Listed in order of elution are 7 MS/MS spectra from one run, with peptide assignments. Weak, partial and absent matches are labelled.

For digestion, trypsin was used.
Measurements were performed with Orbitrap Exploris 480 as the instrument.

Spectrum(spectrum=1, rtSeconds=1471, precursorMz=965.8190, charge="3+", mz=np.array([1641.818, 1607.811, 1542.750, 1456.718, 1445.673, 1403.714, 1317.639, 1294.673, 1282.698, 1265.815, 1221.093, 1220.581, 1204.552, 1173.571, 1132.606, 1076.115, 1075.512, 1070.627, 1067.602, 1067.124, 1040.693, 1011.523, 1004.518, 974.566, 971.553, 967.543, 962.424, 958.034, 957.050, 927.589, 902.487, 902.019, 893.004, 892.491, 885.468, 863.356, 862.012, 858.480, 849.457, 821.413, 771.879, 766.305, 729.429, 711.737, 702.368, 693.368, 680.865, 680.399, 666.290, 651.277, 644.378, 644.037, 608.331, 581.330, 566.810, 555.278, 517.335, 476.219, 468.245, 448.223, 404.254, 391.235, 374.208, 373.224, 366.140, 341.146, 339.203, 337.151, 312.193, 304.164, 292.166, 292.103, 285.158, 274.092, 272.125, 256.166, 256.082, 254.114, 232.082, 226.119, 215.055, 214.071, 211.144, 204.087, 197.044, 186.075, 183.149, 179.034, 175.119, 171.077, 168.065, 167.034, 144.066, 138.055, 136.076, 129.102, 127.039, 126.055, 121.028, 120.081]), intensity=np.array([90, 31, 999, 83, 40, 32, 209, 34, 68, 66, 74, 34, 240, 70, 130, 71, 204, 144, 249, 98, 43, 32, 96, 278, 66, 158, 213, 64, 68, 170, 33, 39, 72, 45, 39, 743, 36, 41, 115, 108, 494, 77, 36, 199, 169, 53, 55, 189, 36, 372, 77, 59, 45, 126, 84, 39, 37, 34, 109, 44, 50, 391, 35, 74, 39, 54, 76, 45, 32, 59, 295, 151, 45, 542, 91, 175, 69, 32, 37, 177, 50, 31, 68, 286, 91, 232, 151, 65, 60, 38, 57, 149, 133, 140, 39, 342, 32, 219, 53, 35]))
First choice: no reliable match

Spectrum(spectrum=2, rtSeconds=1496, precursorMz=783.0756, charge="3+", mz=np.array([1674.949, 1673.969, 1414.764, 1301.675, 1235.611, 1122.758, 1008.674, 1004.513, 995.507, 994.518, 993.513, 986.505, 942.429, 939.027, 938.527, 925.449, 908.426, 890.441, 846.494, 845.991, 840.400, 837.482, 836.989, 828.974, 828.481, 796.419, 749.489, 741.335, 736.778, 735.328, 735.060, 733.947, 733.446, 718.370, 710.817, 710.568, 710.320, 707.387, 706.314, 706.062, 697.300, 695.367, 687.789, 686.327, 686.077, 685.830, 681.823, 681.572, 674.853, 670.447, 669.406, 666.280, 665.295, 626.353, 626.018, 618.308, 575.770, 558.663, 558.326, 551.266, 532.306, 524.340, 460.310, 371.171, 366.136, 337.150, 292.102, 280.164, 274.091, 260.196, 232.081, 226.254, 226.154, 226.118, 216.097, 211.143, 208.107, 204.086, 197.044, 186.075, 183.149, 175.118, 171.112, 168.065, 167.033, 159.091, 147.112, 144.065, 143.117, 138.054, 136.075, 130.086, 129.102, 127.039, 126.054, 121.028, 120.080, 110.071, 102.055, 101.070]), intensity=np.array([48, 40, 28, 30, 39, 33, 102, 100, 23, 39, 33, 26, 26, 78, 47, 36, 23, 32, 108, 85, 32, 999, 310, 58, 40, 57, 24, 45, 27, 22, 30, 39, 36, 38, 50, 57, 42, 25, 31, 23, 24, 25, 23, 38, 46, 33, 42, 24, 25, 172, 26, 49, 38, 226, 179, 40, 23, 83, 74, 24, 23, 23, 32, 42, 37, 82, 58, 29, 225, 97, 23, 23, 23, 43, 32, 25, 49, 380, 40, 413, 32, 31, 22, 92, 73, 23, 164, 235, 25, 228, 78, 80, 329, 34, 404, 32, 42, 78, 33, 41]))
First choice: QPQSQNPKLPLSILK plus O-linked sugar of composition HexNAc1Hex1NeuAc1 (+656.228 Da), site not determined
Conf.: 0.90
Identified fragments: 147.11 (y1), 260.20 (y2), 460.31 (y4), 670.45 (y6), 1008.67 (y9), 669.41 (y12^2), 226.12 (b2), 129.10 (y1-H2O), 130.09 (y1-NH3), 208.11 (b2-H2O), 337.15 (b3-NH3), 665.30 (b6-H2O), 666.28 (b6-NH3), 890.44 (b8-H2O), 1004.51 (b9-NH3), 1301.68 (b12-NH3), 1414.76 (b13-NH3), 707.39 (b13-H2O^2), 101.07 (a1), 138.05 (ox HexNAc fragment), 144.07 (ox HexNAc fragment), 168.07 (ox HexNAc-2H2O), 186.08 (ox HexNAc-H2O), 204.09 (ox HexNAc), 274.09 (ox NeuAc-H2O), 292.10 (ox NeuAc), 366.14 (ox HexHexNAc), 845.99 (Y0^2), 524.34 (int PLSIL), 846.49 (Y0^2 iso1)

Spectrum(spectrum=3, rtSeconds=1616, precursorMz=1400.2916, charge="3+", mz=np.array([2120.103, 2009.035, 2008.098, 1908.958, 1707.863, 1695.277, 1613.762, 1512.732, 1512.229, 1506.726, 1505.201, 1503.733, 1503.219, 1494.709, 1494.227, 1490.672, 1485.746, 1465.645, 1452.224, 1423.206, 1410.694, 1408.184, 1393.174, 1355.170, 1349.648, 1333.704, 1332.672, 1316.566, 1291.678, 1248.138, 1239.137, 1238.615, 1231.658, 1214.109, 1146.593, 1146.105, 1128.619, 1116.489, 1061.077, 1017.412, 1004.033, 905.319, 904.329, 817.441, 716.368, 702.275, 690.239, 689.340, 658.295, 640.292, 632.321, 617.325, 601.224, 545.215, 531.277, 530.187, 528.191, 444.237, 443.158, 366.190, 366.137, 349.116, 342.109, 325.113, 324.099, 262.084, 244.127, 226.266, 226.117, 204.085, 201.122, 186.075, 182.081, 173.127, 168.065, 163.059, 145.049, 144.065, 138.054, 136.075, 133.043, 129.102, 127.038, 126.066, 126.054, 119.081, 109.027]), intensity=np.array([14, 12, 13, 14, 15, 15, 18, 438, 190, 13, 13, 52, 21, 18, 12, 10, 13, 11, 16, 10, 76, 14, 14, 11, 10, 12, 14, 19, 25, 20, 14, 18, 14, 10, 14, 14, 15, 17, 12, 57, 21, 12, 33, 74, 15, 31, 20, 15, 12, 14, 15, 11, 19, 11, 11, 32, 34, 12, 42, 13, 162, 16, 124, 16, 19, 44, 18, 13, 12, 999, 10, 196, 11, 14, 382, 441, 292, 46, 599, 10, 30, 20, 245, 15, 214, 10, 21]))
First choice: TVDKSTGKPTLYN(+1378.48)VSLVLSDTASTC(+57.02)Y
Conf.: 0.90
Identified fragments: 182.08 (y1), 342.11 (y2), 443.16 (y3), 530.19 (y4), 601.22 (y5), 702.28 (y6), 904.33 (y8), 1017.41 (y9), 1116.49 (y10), 201.12 (b2), 444.24 (b4), 531.28 (b5), 632.32 (b6), 689.34 (b7), 817.44 (b8), 1128.62 (b11), 1291.68 (b12), 1146.11 (b22^2), 324.10 (y2-H2O), 173.13 (a2), 138.05 (ox HexNAc fragment), 144.07 (ox HexNAc fragment), 168.07 (ox HexNAc-2H2O), 186.08 (ox HexNAc-H2O), 204.09 (ox HexNAc), 366.14 (ox HexHexNAc), 528.19 (ox Hex2HexNAc), 1410.69 (Y0^2), 1512.23 (Y1^2), 1613.76 (Y2^2), 244.13 (int DK), 262.08 (int TC(+57.02)), 349.12 (int STC(+57.02)), 133.04 (C(cam) immonium), 136.08 (Y immonium), 1512.73 (Y1^2 iso1)

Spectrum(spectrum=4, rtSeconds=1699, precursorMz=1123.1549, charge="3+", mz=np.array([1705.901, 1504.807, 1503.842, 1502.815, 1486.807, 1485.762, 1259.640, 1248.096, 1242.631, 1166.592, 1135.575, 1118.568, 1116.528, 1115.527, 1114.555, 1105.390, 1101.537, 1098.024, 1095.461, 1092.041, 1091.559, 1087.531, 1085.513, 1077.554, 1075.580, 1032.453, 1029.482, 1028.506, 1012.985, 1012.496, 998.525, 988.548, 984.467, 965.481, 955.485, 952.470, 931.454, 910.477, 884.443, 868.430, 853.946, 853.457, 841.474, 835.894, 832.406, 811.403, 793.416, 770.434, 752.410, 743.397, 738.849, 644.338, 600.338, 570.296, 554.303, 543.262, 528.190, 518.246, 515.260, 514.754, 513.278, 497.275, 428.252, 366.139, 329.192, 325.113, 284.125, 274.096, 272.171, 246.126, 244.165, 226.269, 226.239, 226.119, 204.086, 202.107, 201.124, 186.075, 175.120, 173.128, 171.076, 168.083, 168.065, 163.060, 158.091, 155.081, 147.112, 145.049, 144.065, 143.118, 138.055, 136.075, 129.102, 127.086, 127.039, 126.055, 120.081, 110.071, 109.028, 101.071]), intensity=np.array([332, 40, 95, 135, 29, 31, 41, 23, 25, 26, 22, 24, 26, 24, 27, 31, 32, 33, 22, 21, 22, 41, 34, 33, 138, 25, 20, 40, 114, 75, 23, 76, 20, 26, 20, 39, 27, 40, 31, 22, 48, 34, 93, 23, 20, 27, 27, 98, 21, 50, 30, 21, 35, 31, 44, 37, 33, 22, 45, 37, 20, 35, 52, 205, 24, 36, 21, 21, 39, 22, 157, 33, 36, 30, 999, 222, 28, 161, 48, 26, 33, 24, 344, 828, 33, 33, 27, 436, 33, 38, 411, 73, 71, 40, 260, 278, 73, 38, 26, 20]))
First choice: SLNLSFAGLEQVPK carrying about 1865 Da of N-glycan of unsettled composition
Conf.: 0.90
Identified fragments: 147.11 (y1), 244.17 (y2), 600.34 (y5), 770.43 (y7), 841.47 (y8), 988.55 (y9), 1075.58 (y10), 201.12 (b2), 428.25 (b4), 1259.64 (b12), 129.10 (y1-H2O), 497.28 (b5-H2O), 644.34 (b6-H2O), 1242.63 (b12-NH3), 173.13 (a2), 138.06 (ox HexNAc fragment), 144.07 (ox HexNAc fragment), 168.07 (ox HexNAc-2H2O), 186.08 (ox HexNAc-H2O), 204.09 (ox HexNAc), 366.14 (ox HexHexNAc), 528.19 (ox Hex2HexNAc), 853.46 (Y1^2), 1502.82 (Y0), 1705.90 (Y1), 101.07 (Q immonium), 120.08 (F immonium)

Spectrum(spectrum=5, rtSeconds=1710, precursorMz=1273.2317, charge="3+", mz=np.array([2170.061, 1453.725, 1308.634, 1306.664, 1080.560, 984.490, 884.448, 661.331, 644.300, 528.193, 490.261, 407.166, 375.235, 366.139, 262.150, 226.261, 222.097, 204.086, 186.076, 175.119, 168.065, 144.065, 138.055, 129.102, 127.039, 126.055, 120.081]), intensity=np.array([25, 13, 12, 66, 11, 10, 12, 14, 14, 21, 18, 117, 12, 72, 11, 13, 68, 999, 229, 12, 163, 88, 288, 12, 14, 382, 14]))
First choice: not identified

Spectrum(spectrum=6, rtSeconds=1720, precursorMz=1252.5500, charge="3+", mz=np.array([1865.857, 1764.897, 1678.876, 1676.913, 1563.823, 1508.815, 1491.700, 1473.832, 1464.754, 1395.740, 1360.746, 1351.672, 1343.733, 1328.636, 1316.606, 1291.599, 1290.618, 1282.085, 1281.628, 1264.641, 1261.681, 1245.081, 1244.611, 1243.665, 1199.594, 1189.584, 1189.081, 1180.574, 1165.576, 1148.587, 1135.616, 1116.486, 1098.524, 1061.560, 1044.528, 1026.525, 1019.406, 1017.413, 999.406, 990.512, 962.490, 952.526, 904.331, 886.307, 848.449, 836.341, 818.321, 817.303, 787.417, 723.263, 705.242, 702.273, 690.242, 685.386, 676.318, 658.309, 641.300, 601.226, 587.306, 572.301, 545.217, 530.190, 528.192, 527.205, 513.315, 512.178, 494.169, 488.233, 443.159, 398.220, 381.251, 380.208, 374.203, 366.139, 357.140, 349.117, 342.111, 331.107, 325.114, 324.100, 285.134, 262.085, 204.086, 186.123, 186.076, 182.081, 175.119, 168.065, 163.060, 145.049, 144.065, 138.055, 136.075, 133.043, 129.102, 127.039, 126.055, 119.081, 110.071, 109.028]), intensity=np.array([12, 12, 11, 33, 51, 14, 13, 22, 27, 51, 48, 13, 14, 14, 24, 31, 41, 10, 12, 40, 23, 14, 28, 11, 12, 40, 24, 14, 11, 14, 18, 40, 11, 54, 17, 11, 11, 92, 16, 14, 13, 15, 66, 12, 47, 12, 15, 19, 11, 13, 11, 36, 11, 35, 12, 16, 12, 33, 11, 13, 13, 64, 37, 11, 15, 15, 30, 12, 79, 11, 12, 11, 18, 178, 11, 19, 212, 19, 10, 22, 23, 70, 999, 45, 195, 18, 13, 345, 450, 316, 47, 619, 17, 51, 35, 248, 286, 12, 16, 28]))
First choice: STGKPTLYN(+1378.48)VSLVLSDTASTC(+57.02)Y
Conf.: 0.90
Identified fragments: 182.08 (y1), 342.11 (y2), 443.16 (y3), 530.19 (y4), 601.23 (y5), 702.27 (y6), 817.30 (y7), 904.33 (y8), 1017.41 (y9), 1116.49 (y10), 1316.61 (y12), 374.20 (b4), 572.30 (b6), 685.39 (b7), 848.45 (b8), 962.49 (b9), 1061.56 (b10), 1148.59 (b11), 1261.68 (b12), 1360.75 (b13), 1473.83 (b14), 324.10 (y2-H2O), 512.18 (y4-H2O), 999.41 (y9-H2O), 1044.53 (b10-NH3), 1243.67 (b12-H2O), 1343.73 (b13-NH3), 138.06 (ox HexNAc fragment), 144.07 (ox HexNAc fragment), 168.07 (ox HexNAc-2H2O), 186.08 (ox HexNAc-H2O), 204.09 (ox HexNAc), 366.14 (ox HexHexNAc), 528.19 (ox Hex2HexNAc), 1189.08 (Y0^2), 1290.62 (Y1^2), 186.12 (int GK), 262.09 (int TC(+57.02)), 331.11 (int STC(+57.02)-H2O), 349.12 (int STC(+57.02)), 133.04 (C(cam) immonium), 136.08 (Y immonium), 1189.58 (Y0^2 iso1)

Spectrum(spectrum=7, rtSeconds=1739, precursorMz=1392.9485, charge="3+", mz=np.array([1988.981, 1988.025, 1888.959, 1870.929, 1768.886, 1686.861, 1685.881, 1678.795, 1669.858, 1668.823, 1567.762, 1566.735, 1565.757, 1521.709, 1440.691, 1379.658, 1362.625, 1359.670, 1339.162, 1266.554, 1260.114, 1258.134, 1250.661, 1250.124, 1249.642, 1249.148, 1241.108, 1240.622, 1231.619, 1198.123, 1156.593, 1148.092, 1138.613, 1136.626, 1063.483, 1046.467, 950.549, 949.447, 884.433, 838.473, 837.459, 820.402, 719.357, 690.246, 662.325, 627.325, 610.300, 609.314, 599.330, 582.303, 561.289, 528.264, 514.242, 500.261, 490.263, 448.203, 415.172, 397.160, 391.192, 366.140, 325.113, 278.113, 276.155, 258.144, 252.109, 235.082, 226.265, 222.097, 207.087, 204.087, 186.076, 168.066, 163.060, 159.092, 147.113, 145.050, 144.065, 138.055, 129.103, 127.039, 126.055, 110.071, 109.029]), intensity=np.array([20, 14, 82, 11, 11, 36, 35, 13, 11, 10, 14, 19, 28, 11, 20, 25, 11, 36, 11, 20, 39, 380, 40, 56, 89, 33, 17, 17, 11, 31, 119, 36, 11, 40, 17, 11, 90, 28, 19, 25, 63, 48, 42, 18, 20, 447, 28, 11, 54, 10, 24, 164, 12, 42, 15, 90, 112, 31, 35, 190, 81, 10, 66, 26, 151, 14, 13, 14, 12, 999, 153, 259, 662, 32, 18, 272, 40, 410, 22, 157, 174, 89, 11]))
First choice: HNYIVPILWLN(+1864.63)ETGTIGDEK
Conf.: 0.90
Identified fragments: 147.11 (y1), 276.16 (y2), 448.20 (y4), 561.29 (y5), 719.36 (y7), 820.40 (y8), 949.45 (y9), 1063.48 (y10), 1685.88 (y15), 252.11 (b2), 415.17 (b3), 627.33 (b5), 837.46 (b7), 950.55 (b8), 1136.63 (b9), 129.10 (y1-H2O), 258.14 (y2-H2O), 1046.47 (y10-NH3), 235.08 (b2-NH3), 397.16 (b3-H2O), 609.31 (b5-H2O), 610.30 (b5-NH3), 599.33 (a5), 138.06 (ox HexNAc fragment), 144.07 (ox HexNAc fragment), 168.07 (ox HexNAc-2H2O), 186.08 (ox HexNAc-H2O), 204.09 (ox HexNAc), 366.14 (ox HexHexNAc), 1156.59 (Y0^2), 1258.13 (Y1^2), 1359.67 (Y2^2), 278.11 (int NY), 490.26 (int NYIV), 110.07 (H immonium), 159.09 (W immonium)